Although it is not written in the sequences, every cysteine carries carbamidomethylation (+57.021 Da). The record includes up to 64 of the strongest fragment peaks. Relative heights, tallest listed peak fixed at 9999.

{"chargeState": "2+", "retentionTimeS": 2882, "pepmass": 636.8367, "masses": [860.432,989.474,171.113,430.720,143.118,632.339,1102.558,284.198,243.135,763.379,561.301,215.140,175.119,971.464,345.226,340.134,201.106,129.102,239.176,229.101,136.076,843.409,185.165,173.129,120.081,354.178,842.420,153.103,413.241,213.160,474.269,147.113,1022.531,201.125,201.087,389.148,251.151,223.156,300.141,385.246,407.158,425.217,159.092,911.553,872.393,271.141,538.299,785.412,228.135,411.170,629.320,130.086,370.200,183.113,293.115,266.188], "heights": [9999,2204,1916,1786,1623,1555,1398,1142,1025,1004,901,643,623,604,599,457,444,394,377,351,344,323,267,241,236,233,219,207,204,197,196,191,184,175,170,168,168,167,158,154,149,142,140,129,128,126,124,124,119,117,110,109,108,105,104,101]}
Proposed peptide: AVIEPMASEGLR (0.99)
Mass error: +3.5 ppm | Backbone bonds with an ion: 9 of 11 | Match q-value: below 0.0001 | Source protein: Calcium-transporting ATPase (ATP2B4, A0A6J2ED73) | Measured neutral mass: 1271.659 Da
Fragment assignments: 143.12 [a2], 153.10 [b2-H2O], 171.11 [b2], 175.12 [y1], 185.17 [VI-CO internal], 201.11 [PM-CO internal], 213.16 [VI internal], 215.14 [IE-CO internal], 229.10 [PM internal], 243.14 [IE internal], 266.19 [b3-H2O], 284.20 [b3], 300.14 [PMA internal], 345.23 [y3], 385.25 [a4], 413.24 [b4], 430.72 [y8²⁺], 474.27 [y4], 561.30 [y5], 632.34 [y6], 763.38 [y7], 842.42 [y8-H2O], 843.41 [y8-NH3], 860.43 [y8], 971.46 [y9-H2O], 989.47 [y9], 1102.56 [y10]

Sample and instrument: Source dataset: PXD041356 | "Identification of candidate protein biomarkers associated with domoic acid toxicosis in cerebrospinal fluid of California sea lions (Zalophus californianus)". Derived from Zalophus californianus. Sample details: material: cerebrospinal fluid; setting: stranded animals in rehabilitation, collected post-mortem. Enzyme used for proteolysis: trypsin. The measurements were made on Orbitrap Fusion Lumos.